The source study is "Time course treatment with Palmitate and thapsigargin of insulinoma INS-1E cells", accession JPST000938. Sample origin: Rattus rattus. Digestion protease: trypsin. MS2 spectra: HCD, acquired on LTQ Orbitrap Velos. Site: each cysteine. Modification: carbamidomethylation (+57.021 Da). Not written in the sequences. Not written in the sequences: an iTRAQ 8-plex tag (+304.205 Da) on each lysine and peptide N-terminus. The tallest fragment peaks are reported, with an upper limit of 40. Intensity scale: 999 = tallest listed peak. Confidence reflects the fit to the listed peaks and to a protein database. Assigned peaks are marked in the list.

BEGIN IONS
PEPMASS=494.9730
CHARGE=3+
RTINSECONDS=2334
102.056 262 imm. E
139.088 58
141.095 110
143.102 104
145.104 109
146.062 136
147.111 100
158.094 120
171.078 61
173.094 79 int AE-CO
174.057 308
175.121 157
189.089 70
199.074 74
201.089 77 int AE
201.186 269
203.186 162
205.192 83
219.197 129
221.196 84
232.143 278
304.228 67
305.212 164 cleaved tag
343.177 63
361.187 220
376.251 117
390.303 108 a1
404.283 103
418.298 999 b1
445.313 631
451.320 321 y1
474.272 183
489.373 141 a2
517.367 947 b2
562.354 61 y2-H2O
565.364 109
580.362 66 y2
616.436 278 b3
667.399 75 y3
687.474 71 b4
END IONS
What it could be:
* LVVAESEK | 0.99
Modifications: only the fixed ones
Chemical formula: C52[13C]14H115N15[15N]2O20
Share of listed intensity explained: 48%
Cleavages seen: 7 of 7
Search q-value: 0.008
Residues whose order the peaks leave open: none